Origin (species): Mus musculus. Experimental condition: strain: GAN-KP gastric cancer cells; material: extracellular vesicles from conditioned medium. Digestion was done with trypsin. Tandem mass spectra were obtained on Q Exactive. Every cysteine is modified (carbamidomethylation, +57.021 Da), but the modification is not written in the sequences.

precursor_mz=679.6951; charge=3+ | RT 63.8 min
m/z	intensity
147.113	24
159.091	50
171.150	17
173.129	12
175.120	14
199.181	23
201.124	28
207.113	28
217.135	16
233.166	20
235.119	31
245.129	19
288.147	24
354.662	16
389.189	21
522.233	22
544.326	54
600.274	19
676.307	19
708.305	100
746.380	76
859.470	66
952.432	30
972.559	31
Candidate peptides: {"HPASEWPFLIISDHFLK": "firm"}
Molecular formula: C99H141N23O24
Monoisotopic mass: 2036.0520 Da
Mass error: +5.6 ppm
Cleavages seen: 9 of 16
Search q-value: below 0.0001
Precursor neutral mass: 2036.063 Da
Annotation: y1 at 147.113, imm. W at 159.091, internal-IS-CO at 173.129, internal-IS at 201.124, internal-PF-CO at 217.135, b2 at 235.119, internal-PF at 245.129, b3-H2O at 288.147, b6²⁺ at 354.662, b5 at 522.233, y4 at 544.326, b6 at 708.305, y6 at 746.380, y7 at 859.470, b8 at 952.432, y8 at 972.559